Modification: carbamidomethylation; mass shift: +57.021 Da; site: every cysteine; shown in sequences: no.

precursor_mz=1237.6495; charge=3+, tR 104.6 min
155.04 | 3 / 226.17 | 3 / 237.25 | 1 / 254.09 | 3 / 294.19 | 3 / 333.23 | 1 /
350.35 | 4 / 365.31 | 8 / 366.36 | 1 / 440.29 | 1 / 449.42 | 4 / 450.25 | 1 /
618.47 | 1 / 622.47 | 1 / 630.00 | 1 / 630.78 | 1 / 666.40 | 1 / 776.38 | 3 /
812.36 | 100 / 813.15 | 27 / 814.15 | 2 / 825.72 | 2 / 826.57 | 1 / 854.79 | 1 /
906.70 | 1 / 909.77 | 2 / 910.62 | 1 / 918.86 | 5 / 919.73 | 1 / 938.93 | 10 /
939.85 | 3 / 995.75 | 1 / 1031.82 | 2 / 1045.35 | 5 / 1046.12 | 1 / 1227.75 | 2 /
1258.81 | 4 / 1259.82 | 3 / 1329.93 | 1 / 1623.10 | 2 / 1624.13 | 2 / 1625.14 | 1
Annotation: y13 = 1258.81, y17 = 1623.10, y17^2+ = 812.36, y20^2+ = 938.93, b3 = 350.35, b4 = 449.42, b15^2+ = 776.38, b18^2+ = 918.86, b21^2+ = 1045.35, b7-18^2+ = 365.31, b4 13C = 450.25, y13 13C = 1259.82, y17 13C = 1624.13
Match: VHLVPSNNYDSPLGGVGEPGVPPVAPAIANAVFAATGR
Estimated probability: 90%
Monoisotopic mass: 3709.9216 Da
Error: +1.4 ppm
Bond coverage: 6 of 37

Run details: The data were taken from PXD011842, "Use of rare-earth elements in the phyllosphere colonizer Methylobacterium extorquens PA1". The specimen is from Methylorubrum extorquens PA1. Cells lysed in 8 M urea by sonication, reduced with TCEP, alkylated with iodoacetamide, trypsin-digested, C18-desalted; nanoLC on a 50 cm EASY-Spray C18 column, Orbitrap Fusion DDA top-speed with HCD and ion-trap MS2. Conditions of this sample: strain: PA1; material: bacterial cells. The protein sample was treated with trypsin for digestion. MS/MS on Orbitrap Fusion, fragmentation by HCD. Fragment tolerance: 0.5 m/z.